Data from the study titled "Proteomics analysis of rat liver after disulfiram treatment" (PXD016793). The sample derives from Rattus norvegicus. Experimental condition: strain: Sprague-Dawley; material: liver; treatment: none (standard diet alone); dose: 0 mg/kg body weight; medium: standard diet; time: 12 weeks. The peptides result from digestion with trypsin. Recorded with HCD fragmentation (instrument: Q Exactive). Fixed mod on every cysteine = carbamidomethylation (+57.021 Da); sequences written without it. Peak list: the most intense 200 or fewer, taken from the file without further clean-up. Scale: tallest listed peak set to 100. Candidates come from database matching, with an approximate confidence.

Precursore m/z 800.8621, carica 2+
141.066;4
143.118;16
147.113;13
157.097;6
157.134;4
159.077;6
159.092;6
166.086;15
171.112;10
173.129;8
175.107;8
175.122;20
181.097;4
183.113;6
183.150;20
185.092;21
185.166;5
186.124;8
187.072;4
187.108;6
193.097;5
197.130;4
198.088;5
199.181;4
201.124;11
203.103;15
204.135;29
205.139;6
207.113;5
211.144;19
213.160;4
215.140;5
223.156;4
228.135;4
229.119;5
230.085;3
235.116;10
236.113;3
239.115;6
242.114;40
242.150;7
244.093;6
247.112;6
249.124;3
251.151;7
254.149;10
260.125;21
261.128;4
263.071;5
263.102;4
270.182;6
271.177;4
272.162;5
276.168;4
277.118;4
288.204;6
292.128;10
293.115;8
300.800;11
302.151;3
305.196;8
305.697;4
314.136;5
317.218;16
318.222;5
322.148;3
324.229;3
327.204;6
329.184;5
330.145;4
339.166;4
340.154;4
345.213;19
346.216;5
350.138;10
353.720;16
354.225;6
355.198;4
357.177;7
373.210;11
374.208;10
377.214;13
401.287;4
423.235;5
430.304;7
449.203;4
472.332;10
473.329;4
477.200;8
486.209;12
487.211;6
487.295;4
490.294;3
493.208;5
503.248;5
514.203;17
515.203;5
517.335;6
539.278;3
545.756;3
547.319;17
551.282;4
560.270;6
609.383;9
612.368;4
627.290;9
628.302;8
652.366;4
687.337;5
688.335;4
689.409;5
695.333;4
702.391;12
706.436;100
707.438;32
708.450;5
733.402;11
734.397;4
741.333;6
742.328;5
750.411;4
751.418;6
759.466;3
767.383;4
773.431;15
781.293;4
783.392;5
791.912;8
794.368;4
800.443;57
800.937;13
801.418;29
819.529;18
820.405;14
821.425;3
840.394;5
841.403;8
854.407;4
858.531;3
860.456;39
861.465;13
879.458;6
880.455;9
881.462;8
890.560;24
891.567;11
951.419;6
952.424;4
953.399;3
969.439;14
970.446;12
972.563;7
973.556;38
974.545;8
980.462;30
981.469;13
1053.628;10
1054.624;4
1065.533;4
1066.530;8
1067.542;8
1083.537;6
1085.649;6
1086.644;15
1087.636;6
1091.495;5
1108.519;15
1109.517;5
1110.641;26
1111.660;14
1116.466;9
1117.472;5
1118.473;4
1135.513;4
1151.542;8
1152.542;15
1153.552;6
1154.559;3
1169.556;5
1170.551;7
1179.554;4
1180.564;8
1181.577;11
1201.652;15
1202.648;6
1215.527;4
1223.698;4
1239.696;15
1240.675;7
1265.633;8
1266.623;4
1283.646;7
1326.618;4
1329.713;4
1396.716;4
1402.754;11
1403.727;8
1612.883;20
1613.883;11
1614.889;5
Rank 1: [-17.0265]-QFAYQCSWGLTTR 90%
Chemical formula: C72H101N19O21S
Matched intensity: 9%
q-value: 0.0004
Residues whose order the peaks leave open: Q1-A3
Annotation:
159.092 imm W
175.122 y1
276.168 y2
302.151 a3
330.145 b3
377.214 y3
490.294 y4
493.208 b4
545.756 y9-H2O²⁺
547.319 y5
627.290 y10-H2O²⁺
733.402 y6
781.293 b6
980.462 y8
981.469 y8+i
1091.495 y9-NH3
1108.519 y9
1109.517 y9+i
Apparently also in the isolation window: DFNHINVELSLLGK (2+), giving y1 147.113, y2 204.135, b2 263.102, y3 317.218, y4 430.304, b4 514.203, y5 517.335, b6 741.333, y7 759.466, b7 840.394, y8 858.531, b8 969.439, b10 1169.556